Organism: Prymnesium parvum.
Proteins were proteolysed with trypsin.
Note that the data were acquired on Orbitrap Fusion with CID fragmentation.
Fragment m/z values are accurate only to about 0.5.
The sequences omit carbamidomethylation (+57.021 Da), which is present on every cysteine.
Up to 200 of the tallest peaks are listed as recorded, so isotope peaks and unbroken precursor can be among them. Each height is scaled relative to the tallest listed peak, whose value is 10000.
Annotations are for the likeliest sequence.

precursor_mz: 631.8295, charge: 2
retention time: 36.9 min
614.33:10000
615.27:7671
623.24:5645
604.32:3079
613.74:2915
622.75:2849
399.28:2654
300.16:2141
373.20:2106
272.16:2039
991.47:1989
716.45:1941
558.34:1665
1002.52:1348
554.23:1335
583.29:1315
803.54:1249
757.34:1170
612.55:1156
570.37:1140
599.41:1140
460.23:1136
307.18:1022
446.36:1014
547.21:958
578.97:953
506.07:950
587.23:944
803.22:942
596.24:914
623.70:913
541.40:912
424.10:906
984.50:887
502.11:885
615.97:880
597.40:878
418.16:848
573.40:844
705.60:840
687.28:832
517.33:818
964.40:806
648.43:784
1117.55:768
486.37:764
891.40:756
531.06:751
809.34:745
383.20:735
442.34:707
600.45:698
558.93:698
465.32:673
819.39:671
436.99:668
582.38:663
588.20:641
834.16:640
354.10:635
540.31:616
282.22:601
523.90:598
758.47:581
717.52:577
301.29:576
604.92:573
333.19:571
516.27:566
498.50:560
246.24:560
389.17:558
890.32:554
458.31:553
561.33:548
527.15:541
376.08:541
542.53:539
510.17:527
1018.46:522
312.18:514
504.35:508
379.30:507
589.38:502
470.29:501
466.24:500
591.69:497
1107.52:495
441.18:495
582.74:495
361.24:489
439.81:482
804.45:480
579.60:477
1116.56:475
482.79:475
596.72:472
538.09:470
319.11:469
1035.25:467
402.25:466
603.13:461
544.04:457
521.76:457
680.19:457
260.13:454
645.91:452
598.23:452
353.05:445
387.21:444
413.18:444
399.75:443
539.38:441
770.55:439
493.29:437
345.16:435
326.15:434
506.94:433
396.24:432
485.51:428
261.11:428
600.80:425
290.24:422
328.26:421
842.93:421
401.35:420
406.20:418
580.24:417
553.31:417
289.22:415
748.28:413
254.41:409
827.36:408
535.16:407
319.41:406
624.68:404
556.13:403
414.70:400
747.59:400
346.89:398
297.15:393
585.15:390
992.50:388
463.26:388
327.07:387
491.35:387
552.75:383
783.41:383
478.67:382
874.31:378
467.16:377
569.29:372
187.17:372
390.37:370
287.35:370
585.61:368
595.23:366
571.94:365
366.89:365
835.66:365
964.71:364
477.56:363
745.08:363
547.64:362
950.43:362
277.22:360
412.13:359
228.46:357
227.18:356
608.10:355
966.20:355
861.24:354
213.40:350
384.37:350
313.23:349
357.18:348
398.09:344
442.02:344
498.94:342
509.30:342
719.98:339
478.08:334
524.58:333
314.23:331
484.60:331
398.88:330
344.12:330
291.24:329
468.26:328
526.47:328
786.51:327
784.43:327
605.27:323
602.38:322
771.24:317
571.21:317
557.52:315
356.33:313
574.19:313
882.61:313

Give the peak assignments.
ion	m/z
y5	558.34
y7	716.45
y8	803.54
y10	991.47
b3	272.16
b4	373.20
b5	460.23
b6	547.21
b11	1002.52
b12	1116.56
b8-H2O	687.28
b11-H2O	984.50
a4	345.16
precursor-H2O^2	623.24
y7 iso1	717.52
y8 iso1	804.45
y10 iso1	992.50

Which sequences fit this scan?
GTITSSTGPSLNK, near certain

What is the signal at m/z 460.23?
Peak m/z 460.23 -> b5: the first 5 residues (GTITS), charge 1+.